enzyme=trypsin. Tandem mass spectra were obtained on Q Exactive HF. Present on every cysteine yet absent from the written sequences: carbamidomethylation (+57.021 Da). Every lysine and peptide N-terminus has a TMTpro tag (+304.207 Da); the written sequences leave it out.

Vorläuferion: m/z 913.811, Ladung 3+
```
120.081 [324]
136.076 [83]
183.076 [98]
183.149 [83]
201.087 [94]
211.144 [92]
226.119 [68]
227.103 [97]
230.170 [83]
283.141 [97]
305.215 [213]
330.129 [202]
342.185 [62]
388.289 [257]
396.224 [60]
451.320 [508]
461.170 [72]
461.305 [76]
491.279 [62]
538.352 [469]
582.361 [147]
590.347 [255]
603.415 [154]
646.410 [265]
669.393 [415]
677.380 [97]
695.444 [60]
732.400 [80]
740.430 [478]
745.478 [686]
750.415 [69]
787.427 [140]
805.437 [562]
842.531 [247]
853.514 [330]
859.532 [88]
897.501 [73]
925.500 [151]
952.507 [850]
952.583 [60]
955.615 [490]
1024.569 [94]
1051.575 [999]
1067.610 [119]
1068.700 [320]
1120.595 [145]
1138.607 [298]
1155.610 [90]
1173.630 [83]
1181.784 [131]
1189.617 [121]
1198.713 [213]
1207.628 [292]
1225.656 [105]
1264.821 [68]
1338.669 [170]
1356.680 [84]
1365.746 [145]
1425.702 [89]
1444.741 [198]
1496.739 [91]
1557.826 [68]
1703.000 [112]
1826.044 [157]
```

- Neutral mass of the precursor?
  2738.411 Da, found by subtracting 1.00728 from the m/z and multiplying the difference by 3.

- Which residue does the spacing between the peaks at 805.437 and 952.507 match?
  The gap is 147.070, which matches phenylalanine (F), residue mass 147.068.

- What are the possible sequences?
  N(deam)AVSQFVSSMSASADVLAMSK
Confidence: confident, 99%

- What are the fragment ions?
  1051.575  b7+
952.507  b6+
805.437  b5+
451.320  y1+
740.430  y4+
538.352  y2+
669.393  y3+
853.514  y5+
120.081  Imm-F
1138.607  b8+
1207.628  b9-H2O+
590.347  b3+
305.215  intact tag
1338.669  b10-H2O+
1120.595  b8-H2O+
1365.746  y11-H2O+
787.427  b5-H2O+
1067.610  y7+
677.380  b4+
1496.739  b12-H2O+
1425.702  b11-H2O+
1356.680  b10+
491.279  b2+
952.583  y6+

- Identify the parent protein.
  Cytochrome b-c1 complex subunit Rieske, mitochondrial (Uqcrfs1, P20788), residues 131 to 151.

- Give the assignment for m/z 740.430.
  Identity of m/z 740.430: y4+ - the last 4 residues (AMSK), charge 1+.

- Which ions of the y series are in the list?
  y1, y2, y3, y4, y5, y6 and y7.

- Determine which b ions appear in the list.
  b2, b3, b4, b5, b6, b7, b8 and b10.